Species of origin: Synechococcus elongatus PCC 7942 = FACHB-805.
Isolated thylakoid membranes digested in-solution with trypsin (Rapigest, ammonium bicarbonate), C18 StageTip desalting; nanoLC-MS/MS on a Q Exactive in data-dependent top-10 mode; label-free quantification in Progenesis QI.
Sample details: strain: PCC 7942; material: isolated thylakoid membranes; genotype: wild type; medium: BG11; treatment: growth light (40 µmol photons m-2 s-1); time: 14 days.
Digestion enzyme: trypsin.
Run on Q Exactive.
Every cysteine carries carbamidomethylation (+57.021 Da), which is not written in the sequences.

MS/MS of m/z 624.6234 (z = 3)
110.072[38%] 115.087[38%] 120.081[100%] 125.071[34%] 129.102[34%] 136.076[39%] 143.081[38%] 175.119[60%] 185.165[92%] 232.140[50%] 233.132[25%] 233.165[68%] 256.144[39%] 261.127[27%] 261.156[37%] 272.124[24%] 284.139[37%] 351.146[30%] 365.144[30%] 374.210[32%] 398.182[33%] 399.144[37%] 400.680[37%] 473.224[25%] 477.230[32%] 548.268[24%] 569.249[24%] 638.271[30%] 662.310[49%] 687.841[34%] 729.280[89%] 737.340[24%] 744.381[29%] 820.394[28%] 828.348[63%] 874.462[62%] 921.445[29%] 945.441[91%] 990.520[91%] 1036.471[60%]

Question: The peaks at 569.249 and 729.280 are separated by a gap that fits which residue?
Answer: Measured gap 160.031 versus residue mass 160.031: a match to cysteine (C) with carbamidomethylation.

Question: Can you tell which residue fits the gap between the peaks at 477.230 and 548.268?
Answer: Gap of 71.038 observed, consistent with residue mass 71.037 for alanine (A).

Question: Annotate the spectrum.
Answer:
- 261.156: y2 +NK
- 477.230: y4 +SE
- 548.268: y5 +A
- 662.310: y6 +N
- 945.441: y8 +PW
- 473.224: y8^2
- 399.144: b3 +CTH
- 569.249: b5 +LG
- 729.280: b6 +C
- 365.144: b6^2
- 828.348: b7 +V
- 129.102: y1-18
- 398.182: int. PWN
- 110.072: H immonium

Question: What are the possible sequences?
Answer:
* CTHLGCVVPWNASENK (prob. 99%)